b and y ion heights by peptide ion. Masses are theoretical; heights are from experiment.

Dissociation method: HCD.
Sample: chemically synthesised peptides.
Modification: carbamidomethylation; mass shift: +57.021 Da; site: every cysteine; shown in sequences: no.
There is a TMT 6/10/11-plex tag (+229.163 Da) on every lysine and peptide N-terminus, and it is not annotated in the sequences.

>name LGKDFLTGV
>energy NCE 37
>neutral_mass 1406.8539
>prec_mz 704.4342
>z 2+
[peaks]
> 175.108; 3 y(2)
> 276.155; 4 y(3)
> 343.254; 11 b(1)
> 400.276; 2 b(2)
> 436.784; 100 b(4)++
> 510.318; 35 b(5)++
> 566.860; 38 b(6)++
> 617.384; 19 b(7)++
> 645.895; 12 b(8)++
> 872.561; 3 b(4)
> 1019.629; 2 b(5)
> 1065.614; 6 y(8)
> 1132.713; 1 b(6)

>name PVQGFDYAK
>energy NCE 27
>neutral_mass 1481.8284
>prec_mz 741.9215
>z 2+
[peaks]
> 376.276; 50 y(1)
> 426.291; 50 b(2)
> 610.376; 100 y(3)
> 873.467; 100 b(6)

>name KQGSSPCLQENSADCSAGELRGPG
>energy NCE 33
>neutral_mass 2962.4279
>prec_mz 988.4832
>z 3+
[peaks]
> 173.092; 9 y(2)
> 230.114; 14 y(3)
> 358.247; 10 b(2)++
> 386.215; 21 y(4)
> 430.274; 12 b(4)++
> 473.790; 51 b(5)++
> 499.299; 50 y(5)
> 587.428; 24 b(1)
> 602.331; 100 b(7)++
> 628.341; 7 y(6)
> 658.873; 58 b(8)++
> 685.363; 41 y(7)
> 715.487; 11 b(2)
> 722.903; 83 b(9)++
> 756.400; 26 y(8)
> 787.424; 62 b(10)++
> 843.432; 31 y(9)
> 844.446; 54 b(11)++
> 859.540; 18 b(4)
> 887.962; 17 b(12)++
> 923.480; 8 b(13)++
> 946.572; 42 b(5)
> 980.994; 26 b(14)++
> 1003.463; 65 y(10)
> 1118.490; 36 y(11)
> 1189.527; 24 y(12)
> 1203.656; 7 b(7)
> 1276.559; 21 y(13)
> 1316.740; 11 b(8)
> 1390.602; 22 y(14)
> 1519.644; 14 y(15)

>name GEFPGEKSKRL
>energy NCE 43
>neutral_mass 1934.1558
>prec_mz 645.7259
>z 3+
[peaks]
> 132.102; 3 y(1)
> 287.192; 28 b(1)
> 288.203; 10 y(2)
> 323.234; 3 y(3)++
> 366.750; 2 y(4)++
> 416.234; 100 b(2)
> 545.379; 29 y(5)++
> 563.303; 48 b(3)
> 645.858; 11 b(8)++
> 660.355; 5 b(4)
> 686.937; 31 y(8)++
> 717.377; 7 b(5)
> 732.493; 5 y(4)
> 760.472; 22 y(9)++
> 846.419; 15 b(6)
> 1275.815; 3 y(7)
> 1372.868; 8 y(8)

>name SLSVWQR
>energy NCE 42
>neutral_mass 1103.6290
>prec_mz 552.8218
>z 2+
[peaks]
> 175.119; 85 y(1)
> 303.178; 11 y(2)
> 317.202; 29 b(1)
> 430.286; 27 b(2)
> 489.257; 11 y(3)
> 517.318; 100 b(3)
> 616.387; 71 b(4)
> 675.357; 13 y(5)
> 788.441; 11 y(6)
> 802.466; 12 b(5)

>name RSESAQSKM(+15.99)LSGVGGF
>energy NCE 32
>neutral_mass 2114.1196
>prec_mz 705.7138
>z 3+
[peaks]
> 166.086; 100 y(1)
> 193.639; 4 b(1)++
> 223.108; 40 y(2)
> 280.129; 35 y(3)
> 301.677; 16 b(3)++
> 345.193; 7 b(4)++
> 379.198; 8 y(4)
> 380.711; 7 b(5)++
> 386.271; 5 b(1)
> 436.219; 7 y(5)
> 444.740; 16 b(6)++
> 488.256; 8 b(7)++
> 523.251; 7 y(6)
> 636.335; 4 y(7)
> 666.885; 33 b(8)++
> 740.403; 12 b(9)++
> 760.415; 7 b(5)
> 796.945; 16 b(10)++
> 840.461; 12 b(11)++
> 868.972; 43 b(12)++
> 888.474; 11 b(6)
> 918.506; 15 b(13)++
> 947.017; 15 b(14)++
> 975.506; 9 b(7)